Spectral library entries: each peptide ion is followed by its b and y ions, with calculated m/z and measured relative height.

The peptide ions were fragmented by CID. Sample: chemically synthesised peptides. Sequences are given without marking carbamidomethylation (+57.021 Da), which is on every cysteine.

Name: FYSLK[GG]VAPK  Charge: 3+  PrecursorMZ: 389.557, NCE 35
<peaks>
(147.11, 6) <y1>
(207.64, 4) <y4²⁺>
(244.17, 53) <y2>
(311.14, 40) <b2>
(315.20, 55) <y3>
(328.71, 49) <y5²⁺>
(377.20, 34) <b5²⁺>
(398.17, 8) <b3>
(414.27, 84) <y4>
(426.73, 12) <b6²⁺>
(428.77, 100) <y7²⁺>
(462.25, 16) <b7²⁺>
(510.78, 31) <b8²⁺>
(511.26, 10) <b4>
(656.41, 8) <y5>
(753.39, 5) <b5>
(852.46, 1) <b6>
</peaks>

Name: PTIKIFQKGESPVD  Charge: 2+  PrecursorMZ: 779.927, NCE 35
<peaks>
(233.11, 2) <y2>
(312.19, 4) <b3>
(330.17, 21) <y3>
(417.20, 17) <y4>
(440.29, 13) <b4>
(503.75, 2) <y9²⁺>
(546.24, 2) <y5>
(553.37, 16) <b5>
(560.29, 2) <y10²⁺>
(571.83, 1) <b10²⁺>
(603.26, 8) <y6>
(615.35, 14) <b11²⁺>
(624.34, 12) <y11²⁺>
(663.87, 14) <b12²⁺>
(680.88, 19) <y12²⁺>
(700.44, 26) <b6>
(713.41, 100) <b13²⁺>
(731.36, 31) <y7>
(828.50, 16) <b7>
(859.42, 6) <y8>
(956.59, 21) <b8>
(1006.48, 48) <y9>
(1013.61, 3) <b9>
(1119.57, 29) <y10>
(1142.66, 25) <b10>
(1229.69, 35) <b11>
(1247.66, 7) <y11>
</peaks>

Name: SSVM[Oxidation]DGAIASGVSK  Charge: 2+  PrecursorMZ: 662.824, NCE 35
<peaks>
(234.14, 15) <y2>
(274.14, 3) <b3>
(333.21, 3) <y3>
(390.23, 20) <y4>
(421.18, 14) <b4>
(477.27, 50) <y5>
(526.26, 28) <y11²⁺>
(536.20, 19) <b5>
(548.30, 100) <y6>
(575.79, 51) <y12²⁺>
(593.22, 3) <b6>
(619.31, 4) <y13²⁺>
(732.43, 16) <y8>
(777.34, 30) <b8>
(789.45, 45) <y9>
(848.38, 16) <b9>
(904.47, 59) <y10>
(935.41, 8) <b10>
(992.44, 2) <b11>
(1051.51, 42) <y11>
(1091.50, 21) <b12>
(1150.58, 3) <y12>
(1178.54, 4) <b13>
</peaks>

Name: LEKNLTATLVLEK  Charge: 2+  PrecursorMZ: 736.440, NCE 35
<peaks>
(243.13, 3) <b2>
(276.16, 4) <y2>
(371.23, 1) <b3>
(389.24, 15) <y3>
(485.27, 40) <b4>
(488.31, 9) <y4>
(492.79, 1) <b9²⁺>
(542.32, 1) <b10²⁺>
(598.36, 31) <b5>
(601.39, 7) <y5>
(615.38, 100) <y11²⁺>
(663.39, 2) <b12²⁺>
(679.90, 19) <y12²⁺>
(699.40, 14) <b6>
(702.44, 16) <y6>
(770.44, 7) <b7>
(773.48, 26) <y7>
(871.49, 3) <b8>
(874.52, 71) <y8>
(984.57, 6) <b9>
(987.61, 61) <y9>
(1083.64, 15) <b10>
(1196.72, 6) <b11>
(1229.75, 7) <y11>
(1325.77, 5) <b12>
</peaks>

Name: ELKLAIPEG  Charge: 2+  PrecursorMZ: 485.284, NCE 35
<peaks>
(205.08, 1) <y2>
(302.13, 100) <y3>
(415.22, 7) <y4>
(447.77, 7) <b8²⁺>
(555.35, 4) <b5>
(668.43, 31) <b6>
(727.43, 2) <y7>
</peaks>

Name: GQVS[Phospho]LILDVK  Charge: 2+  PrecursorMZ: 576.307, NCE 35
<peaks>
(186.09, 14) <b2>
(246.18, 22) <y2>
(285.16, 8) <b3>
(294.19, 1) <y5²⁺>
(350.73, 2) <y6²⁺>
(361.21, 44) <y3>
(434.23, 3) <y7²⁺>
(452.15, 2) <b4>
(474.29, 58) <y4>
(483.77, 13) <y8²⁺>
(547.80, 100) <y9²⁺>
(565.24, 6) <b5>
(587.38, 25) <y5>
(678.32, 14) <b6>
(700.46, 8) <y6>
(791.41, 14) <b7>
(867.46, 37) <y7>
(906.43, 21) <b8>
(966.53, 32) <y8>
(1005.50, 12) <b9>
</peaks>